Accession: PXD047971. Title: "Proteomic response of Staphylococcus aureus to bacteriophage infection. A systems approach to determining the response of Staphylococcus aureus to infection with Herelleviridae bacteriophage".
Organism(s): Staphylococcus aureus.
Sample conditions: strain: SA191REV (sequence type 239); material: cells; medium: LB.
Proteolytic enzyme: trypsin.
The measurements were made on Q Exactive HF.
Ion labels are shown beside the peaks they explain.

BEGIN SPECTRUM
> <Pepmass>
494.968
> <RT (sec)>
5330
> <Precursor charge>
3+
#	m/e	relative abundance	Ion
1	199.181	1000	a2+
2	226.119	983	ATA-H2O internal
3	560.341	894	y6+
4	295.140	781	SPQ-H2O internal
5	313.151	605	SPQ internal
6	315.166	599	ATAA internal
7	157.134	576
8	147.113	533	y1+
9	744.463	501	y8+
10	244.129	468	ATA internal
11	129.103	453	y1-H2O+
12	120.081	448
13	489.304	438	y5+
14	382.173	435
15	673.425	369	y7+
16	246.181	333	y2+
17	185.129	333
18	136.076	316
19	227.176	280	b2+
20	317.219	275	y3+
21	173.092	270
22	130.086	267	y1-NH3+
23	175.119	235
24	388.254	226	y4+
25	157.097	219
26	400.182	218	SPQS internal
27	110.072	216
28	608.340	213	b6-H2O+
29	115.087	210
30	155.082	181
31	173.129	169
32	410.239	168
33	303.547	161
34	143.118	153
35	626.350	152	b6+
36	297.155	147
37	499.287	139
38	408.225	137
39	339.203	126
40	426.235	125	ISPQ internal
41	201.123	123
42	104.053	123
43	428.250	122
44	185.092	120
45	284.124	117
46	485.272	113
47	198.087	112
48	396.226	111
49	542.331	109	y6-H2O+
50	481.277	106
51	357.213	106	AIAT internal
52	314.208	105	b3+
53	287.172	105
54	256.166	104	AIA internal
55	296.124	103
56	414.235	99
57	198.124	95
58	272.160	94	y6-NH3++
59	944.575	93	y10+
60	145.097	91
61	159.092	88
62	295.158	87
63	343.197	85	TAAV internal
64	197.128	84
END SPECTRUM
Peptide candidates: {"LISPQSIAIATAAVK": "99%"}
Matched intensity: 62% | Bond coverage: 12 of 14 | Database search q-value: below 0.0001 | Neutral mass: 1481.882 Da | Order not shown by the fragments: P4-Q5